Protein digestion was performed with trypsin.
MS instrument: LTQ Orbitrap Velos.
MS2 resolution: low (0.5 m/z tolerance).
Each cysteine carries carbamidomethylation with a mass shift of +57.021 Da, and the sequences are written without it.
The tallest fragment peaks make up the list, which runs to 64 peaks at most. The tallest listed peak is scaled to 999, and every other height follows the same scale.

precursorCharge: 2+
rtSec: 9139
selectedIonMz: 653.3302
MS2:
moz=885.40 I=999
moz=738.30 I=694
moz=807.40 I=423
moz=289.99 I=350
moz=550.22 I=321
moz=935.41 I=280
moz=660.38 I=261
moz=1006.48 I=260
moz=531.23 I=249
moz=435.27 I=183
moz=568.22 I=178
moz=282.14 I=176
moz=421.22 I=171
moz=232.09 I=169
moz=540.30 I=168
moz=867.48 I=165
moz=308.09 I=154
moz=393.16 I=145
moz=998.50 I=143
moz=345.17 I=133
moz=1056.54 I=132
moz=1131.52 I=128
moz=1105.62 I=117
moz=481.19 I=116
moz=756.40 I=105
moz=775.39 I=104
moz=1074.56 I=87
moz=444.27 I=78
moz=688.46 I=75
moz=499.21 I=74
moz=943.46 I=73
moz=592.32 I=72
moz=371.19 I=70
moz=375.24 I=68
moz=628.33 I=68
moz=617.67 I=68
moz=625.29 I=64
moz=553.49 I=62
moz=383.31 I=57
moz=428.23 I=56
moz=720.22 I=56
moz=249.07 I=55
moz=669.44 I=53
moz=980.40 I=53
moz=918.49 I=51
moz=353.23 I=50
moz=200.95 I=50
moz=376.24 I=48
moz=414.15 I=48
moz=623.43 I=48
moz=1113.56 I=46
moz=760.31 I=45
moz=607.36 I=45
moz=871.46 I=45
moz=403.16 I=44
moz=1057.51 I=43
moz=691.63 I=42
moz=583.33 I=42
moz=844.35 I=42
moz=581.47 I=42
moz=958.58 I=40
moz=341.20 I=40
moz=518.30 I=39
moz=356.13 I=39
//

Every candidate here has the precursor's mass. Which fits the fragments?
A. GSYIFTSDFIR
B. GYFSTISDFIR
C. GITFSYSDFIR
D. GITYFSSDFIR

Option A.

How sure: 99%
Peak assignments:
289.99,b3-18
308.09,b3
393.16,a4
403.16,b4-18
421.22,b4
435.27,y3
550.22,y4
568.22,b5
669.44,b6
738.30,y6
756.40,b7
867.48,y7-18
871.46,b8
885.40,y7
980.40,y8-18
998.50,y8
1113.56,b10-18
1131.52,b10